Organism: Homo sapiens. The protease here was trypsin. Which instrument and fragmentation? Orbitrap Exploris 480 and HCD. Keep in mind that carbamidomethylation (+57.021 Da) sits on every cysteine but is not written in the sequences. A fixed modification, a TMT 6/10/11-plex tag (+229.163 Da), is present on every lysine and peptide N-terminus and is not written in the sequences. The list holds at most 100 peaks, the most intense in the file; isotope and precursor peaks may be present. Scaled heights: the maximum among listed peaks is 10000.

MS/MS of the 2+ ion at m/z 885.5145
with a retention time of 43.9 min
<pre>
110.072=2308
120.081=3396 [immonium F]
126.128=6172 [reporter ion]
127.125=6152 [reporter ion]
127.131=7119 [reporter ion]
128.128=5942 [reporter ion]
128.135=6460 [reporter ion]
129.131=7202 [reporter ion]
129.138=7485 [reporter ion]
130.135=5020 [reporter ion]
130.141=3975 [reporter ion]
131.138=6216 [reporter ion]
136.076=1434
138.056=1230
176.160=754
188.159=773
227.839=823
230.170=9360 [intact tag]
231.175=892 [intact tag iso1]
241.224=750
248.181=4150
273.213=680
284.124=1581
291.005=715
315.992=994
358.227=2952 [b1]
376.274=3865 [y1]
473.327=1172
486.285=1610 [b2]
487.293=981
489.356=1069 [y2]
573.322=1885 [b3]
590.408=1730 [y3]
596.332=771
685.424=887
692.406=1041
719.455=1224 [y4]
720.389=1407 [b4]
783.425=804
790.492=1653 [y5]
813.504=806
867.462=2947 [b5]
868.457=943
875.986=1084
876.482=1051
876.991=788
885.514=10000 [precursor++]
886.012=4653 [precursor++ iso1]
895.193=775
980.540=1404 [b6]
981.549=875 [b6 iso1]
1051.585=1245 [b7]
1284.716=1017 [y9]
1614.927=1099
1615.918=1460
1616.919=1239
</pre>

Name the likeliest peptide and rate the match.
QQSFFLAETLK (firm)